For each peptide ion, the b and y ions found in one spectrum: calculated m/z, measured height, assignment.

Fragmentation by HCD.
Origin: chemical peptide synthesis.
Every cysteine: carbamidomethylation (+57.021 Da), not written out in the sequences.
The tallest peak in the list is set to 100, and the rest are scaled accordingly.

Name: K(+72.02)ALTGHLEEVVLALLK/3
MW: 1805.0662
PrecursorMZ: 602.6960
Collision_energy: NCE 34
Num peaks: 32
147.113 84 y_1
260.197 69 y_2
272.160 90 b_2
340.690 54 b_6 2+
373.281 34 y_3
385.245 53 b_3
397.232 12 b_7 2+
444.318 44 y_4
461.753 26 b_8 2+
526.275 62 b_9 2+
543.314 19 b_5
557.402 42 y_5
575.809 63 b_10 2+
625.343 26 b_11 2+
632.387 41 y_11 2+
656.471 40 y_6
660.898 37 y_12 2+
680.373 46 b_6
711.422 46 y_13 2+
755.539 35 y_7
767.964 65 y_14 2+
803.482 54 y_15 2+
884.582 48 y_8
922.499 16 b_8
1013.624 100 y_9
1051.542 46 b_9
1126.708 53 y_10
1150.610 41 b_10
1249.679 35 b_11
1320.789 10 y_12
1362.763 8 b_12
1433.800 8 b_13

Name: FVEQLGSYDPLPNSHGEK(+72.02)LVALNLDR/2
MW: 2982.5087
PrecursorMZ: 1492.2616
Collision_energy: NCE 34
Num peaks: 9
175.119 100 y_1
247.144 40 b_2
376.187 38 b_3
403.230 29 y_3
517.273 39 y_4
630.357 43 y_5
701.394 83 y_6
867.960 60 y_15 2+
1299.727 44 y_11

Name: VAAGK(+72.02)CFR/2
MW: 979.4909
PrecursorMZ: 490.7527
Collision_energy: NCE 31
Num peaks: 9
171.113 100 b_2
175.119 55 y_1
242.150 8 b_3
299.171 2 b_4
322.187 7 y_2
341.671 1 y_4 2+
370.181 17 y_5 2+
405.700 3 y_6 2+
739.356 15 y_5

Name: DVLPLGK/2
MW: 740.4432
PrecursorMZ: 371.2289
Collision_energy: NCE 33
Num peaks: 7
147.113 42 y_1
204.134 85 y_2
207.639 10 y_4 2+
215.103 48 b_2
317.218 41 y_3
414.271 100 y_4
527.355 38 y_5

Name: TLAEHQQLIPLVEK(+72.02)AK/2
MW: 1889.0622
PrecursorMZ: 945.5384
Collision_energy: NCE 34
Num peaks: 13
147.113 31 y_1
215.139 60 b_2
218.150 23 y_2
418.266 32 y_3
547.309 29 y_4
552.278 19 b_5
646.377 15 y_5
680.336 29 b_6
738.433 9 y_12 2+
808.395 41 b_7
856.514 100 y_7
921.479 54 b_8
969.598 14 y_8

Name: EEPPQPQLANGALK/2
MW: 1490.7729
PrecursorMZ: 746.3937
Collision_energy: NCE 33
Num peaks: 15
147.113 13 y_1
259.092 7 b_2
260.197 5 y_2
388.255 6 y_4
456.269 3 y_9 2+
502.298 3 y_5
568.825 7 y_11 2+
573.336 5 y_6
617.351 100 y_12 2+
686.420 6 y_7
911.531 43 y_9
1104.532 4 b_10
1136.642 13 y_11
1161.553 3 b_11
1233.695 5 y_12

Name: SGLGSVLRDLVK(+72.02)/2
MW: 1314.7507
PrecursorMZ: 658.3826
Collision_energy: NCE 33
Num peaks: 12
145.061 1 b_2
258.145 1 b_3
315.166 20 b_4
402.198 4 b_5
408.253 1 y_6 2+
457.787 1 y_7 2+
501.267 4 b_6
614.351 1 b_7
702.414 57 y_5
815.499 100 y_6
914.567 34 y_7
1001.599 56 y_8

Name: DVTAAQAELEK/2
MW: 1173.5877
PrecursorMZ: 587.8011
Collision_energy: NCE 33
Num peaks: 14
147.113 31 y_1
215.103 62 b_2
276.155 7 y_2
316.150 20 b_3
359.193 7 y_6 2+
387.187 13 b_4
389.239 19 y_3
458.225 4 b_5
518.282 19 y_4
589.319 40 y_5
717.378 30 y_6
788.415 100 y_7
859.452 53 y_8
960.500 92 y_9